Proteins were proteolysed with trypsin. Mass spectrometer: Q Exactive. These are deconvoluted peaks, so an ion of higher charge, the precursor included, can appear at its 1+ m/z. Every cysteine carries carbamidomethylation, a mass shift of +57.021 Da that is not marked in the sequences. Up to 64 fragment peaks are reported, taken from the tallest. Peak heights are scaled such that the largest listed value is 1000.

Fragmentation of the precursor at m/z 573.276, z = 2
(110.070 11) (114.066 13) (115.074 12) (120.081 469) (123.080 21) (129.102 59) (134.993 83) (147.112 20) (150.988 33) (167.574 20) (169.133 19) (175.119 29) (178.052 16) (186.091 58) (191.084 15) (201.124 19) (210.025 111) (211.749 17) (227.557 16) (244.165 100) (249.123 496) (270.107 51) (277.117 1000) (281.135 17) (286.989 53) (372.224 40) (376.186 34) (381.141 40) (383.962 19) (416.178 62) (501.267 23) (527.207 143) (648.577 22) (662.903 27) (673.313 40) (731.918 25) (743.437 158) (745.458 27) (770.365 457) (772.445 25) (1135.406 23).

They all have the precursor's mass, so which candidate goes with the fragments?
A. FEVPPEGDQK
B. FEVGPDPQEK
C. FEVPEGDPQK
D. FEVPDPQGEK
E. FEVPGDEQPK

Answer: E, FEVPGDEQPK. Matched b and y ions: 5 for A, 5 for B, 6 for C, 5 for D and 8 for E.

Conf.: 99%
Peak labels: 277.117 is b2, 249.123 is a2, 120.081 is Imm-F, 770.365 is y7, 527.207 is internal-PGDEQ, 244.165 is y2, 129.102 is y1-H2O, 270.107 is internal-PGD, 372.224 is y3, 673.313 is y6, 376.186 is b3, 501.267 is y4, 147.112 is y1